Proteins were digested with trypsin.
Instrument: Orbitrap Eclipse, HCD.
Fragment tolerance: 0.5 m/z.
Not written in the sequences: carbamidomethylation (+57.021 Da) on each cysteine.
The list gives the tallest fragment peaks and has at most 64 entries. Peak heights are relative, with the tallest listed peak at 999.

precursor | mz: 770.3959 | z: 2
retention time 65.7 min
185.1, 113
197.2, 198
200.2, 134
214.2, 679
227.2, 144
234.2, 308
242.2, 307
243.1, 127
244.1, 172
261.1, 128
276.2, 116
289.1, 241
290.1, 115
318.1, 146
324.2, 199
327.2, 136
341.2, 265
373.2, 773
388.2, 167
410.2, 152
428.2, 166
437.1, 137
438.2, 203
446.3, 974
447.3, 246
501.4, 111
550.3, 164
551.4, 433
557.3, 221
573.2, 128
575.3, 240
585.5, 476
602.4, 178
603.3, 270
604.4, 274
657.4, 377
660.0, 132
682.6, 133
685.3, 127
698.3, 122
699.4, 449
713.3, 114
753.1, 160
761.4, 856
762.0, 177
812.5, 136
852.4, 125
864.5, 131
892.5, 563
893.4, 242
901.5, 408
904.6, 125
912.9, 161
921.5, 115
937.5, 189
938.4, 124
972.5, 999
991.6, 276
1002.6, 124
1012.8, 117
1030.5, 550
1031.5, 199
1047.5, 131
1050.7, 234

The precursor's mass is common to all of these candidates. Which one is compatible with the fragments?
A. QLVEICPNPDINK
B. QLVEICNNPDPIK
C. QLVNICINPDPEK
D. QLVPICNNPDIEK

C, QLVNICINPDPEK.

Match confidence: 99%
Explained peaks: 276.2 [y2], 373.2 [y3], 585.5 [y5], 699.4 [y6], 812.5 [y7], 972.5 [y8], 242.2 [b2], 341.2 [b3], 324.2 [b3-NH3], 438.2 [b4-NH3], 550.3 [b5-H2O], 937.5 [b8-H2O], 214.2 [a2], 761.4 [parent-H2O++]